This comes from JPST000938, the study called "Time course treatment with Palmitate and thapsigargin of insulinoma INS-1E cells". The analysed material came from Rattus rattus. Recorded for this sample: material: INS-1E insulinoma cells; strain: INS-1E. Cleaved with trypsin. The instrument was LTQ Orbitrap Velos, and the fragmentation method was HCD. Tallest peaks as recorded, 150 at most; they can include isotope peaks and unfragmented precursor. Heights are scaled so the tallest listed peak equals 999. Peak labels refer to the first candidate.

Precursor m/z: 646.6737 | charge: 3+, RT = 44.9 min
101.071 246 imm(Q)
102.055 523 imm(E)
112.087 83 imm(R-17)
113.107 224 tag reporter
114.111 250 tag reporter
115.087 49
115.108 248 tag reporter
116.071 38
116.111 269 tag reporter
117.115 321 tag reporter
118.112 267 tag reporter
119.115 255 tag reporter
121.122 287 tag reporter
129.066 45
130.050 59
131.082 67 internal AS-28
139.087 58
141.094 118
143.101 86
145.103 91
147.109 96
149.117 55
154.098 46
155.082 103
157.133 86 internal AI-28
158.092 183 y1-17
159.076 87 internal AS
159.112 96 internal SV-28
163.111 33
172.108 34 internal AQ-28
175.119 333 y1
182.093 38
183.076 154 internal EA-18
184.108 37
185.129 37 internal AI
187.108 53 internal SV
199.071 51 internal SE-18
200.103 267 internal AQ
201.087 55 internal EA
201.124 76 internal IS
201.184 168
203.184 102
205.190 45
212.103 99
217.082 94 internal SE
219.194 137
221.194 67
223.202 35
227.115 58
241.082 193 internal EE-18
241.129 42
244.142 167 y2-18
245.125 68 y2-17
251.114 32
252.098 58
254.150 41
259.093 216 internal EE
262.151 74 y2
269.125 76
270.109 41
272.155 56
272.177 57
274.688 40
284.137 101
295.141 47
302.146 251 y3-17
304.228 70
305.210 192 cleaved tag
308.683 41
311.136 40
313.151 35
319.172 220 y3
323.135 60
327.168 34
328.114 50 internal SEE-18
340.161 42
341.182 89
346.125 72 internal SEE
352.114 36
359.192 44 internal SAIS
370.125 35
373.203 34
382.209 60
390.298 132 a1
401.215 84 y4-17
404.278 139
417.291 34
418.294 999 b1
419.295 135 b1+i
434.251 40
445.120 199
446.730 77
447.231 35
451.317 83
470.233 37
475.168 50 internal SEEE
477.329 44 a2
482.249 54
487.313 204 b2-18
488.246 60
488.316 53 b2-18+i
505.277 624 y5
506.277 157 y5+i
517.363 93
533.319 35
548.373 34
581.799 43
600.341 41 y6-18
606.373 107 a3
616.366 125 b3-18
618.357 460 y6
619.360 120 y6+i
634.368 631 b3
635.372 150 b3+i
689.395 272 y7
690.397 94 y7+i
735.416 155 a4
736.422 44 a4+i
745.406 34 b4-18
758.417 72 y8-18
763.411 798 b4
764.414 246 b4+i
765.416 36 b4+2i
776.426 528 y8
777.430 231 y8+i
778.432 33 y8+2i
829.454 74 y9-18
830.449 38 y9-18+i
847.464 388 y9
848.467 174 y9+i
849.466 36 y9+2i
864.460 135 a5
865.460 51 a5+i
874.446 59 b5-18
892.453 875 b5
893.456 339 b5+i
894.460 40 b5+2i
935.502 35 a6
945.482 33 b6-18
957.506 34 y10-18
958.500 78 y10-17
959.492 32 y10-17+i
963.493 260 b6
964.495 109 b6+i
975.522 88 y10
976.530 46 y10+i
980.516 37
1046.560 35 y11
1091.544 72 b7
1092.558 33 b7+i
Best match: (itraq8)-LSEEEAQASAISVGSR (99%)
Modified residues: an iTRAQ 8-plex tag on the N-terminus
Calculated monoisotopic mass: 1937.0009 Da
Mass error: -0.8 ppm
Intensity explained: 81%
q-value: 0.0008
Neutral mass: 1936.999 Da
Residues whose order the peaks leave open: S2-E3, S12-V13